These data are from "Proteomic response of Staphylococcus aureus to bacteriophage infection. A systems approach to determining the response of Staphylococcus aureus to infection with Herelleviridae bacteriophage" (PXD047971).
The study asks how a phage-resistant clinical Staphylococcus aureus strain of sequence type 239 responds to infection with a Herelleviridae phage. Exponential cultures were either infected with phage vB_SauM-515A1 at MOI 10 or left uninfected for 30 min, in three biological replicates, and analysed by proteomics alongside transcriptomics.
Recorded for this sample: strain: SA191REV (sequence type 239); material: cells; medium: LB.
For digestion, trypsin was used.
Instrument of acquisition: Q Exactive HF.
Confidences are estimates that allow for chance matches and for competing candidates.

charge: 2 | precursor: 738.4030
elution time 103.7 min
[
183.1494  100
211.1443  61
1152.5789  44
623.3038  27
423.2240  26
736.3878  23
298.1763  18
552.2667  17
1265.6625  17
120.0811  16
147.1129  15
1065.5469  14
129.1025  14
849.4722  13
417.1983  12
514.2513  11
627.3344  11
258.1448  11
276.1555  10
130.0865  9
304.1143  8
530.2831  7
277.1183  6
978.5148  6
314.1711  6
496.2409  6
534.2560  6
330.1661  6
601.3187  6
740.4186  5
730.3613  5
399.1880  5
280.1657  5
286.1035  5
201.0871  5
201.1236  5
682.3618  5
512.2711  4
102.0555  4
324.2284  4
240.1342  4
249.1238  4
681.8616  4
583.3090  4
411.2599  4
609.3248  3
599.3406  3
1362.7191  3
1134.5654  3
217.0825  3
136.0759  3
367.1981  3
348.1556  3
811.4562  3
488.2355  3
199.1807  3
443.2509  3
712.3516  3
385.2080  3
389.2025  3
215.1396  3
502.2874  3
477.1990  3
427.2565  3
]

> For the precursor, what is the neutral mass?
It is 1474.791 Da, since (m/z − 1.00728) × 2 gives that value.

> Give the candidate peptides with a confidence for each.
1. IPLSSEILAEFEK (99%)

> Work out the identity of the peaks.
y1 (147.1129); y2 (276.1555); y3 (423.2240); y4 (552.2667); y5 (623.3038); y6 (736.3878); y7 (849.4722); y8 (978.5148); y9 (1065.5469); y10 (1152.5789); y11 (1265.6625); y12 (1362.7191); y12^2+ (681.8616); b2 (211.1443); b3 (324.2284); b4 (411.2599); b6 (627.3344); b7 (740.4186); y1-H2O (129.1025); y1-NH3 (130.0865); y2-H2O (258.1448); y4-H2O (534.2560); y10-H2O (1134.5654); b6-H2O (609.3248); a2 (183.1494); a6 (599.3406); internal-AE (201.0871); internal-LS (201.1236); internal-SE (217.0825); internal-EF-CO (249.1238); internal-EF (277.1183); internal-PLS-H2O (280.1657); internal-SSE-H2O (286.1035); internal-PLS (298.1763); internal-SSE (304.1143); internal-LAE (314.1711); internal-SEI (330.1661); internal-AEF (348.1556); internal-PLSS (385.2080); internal-LSSE (417.1983); internal-EILA (427.2565); internal-SEIL (443.2509); internal-AEFE (477.1990); internal-PLSSE (514.2513); E immonium (102.0555); F immonium (120.0811); y12^2+ isotope (682.3618)

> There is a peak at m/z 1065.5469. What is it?
m/z 1065.5469 is identified as y9, representing the last 9 residues (SEILAEFEK), charge 1+.

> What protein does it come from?
NYN domain-containing protein (E1948_00090, A0AAE2ZTY0), residues 154 to 166 (not unique: other genes encoding it, 5).

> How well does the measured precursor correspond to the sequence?
Theory gives m/z 738.4032; the error is then -0.3 ppm.

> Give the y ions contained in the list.
y1, y2, y3, y4, y5, y6, y7, y8, y9, y10, y11 and y12.